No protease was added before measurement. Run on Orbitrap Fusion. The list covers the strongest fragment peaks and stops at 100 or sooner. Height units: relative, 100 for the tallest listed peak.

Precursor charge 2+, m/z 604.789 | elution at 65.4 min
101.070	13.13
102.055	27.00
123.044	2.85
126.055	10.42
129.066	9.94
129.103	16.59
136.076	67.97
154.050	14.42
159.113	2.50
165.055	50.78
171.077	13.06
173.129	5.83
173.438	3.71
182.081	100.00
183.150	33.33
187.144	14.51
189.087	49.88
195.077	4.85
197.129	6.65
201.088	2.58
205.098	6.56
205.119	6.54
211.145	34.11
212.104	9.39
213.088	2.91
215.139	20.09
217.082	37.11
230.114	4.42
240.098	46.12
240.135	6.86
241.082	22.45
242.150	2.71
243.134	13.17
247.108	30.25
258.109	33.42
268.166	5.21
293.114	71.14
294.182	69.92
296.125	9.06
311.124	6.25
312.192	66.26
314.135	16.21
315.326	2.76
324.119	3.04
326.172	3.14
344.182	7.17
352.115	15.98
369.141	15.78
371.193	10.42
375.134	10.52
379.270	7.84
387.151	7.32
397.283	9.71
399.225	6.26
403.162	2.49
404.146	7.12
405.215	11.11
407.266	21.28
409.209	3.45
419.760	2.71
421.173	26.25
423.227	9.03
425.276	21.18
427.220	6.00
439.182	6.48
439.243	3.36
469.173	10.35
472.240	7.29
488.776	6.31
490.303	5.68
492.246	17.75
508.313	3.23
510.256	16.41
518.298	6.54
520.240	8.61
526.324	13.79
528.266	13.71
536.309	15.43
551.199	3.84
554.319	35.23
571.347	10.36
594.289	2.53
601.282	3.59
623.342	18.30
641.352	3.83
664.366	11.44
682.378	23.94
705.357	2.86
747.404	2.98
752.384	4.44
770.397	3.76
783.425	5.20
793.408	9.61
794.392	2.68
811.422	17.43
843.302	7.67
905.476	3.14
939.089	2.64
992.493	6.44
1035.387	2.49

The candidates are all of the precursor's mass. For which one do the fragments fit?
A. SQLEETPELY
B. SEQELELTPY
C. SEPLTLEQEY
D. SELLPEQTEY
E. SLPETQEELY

It is C, SEPLTLEQEY.

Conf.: secure
What each peak is: {"imm Q": 101.070, "imm E": 102.055, "imm Y": 136.076, "y1": 182.081, "a2": 189.087, "b2": 217.082, "y2-H2O": 293.114, "internal PLT-H2O": 294.182, "b3-H2O": 296.125, "y2": 311.124, "internal PLT": 312.192, "b3": 314.135, "internal TLE-H2O": 326.172, "internal TLE": 344.182, "internal EQE-H2O": 369.141, "internal LEQ": 371.193, "internal EQE": 387.151, "a4": 399.225, "b4-H2O": 409.209, "y3-H2O": 421.173, "internal PLTL": 425.276, "b4": 427.220, "y3": 439.182, "internal TLEQ": 472.240, "b5-H2O": 510.256, "b5": 528.266, "y4-NH3": 551.199, "internal PLTLE": 554.319, "b6-H2O": 623.342, "b6": 641.352, "internal PLTLEQ": 682.378, "b7-H2O": 752.384, "b7": 770.397, "y8": 992.493}
Probably mixed in: KEFDGKSLVSV (2+, m/z 604.83): y2 205.119, b3 405.215, b4 520.240, b6 705.357, b8 905.476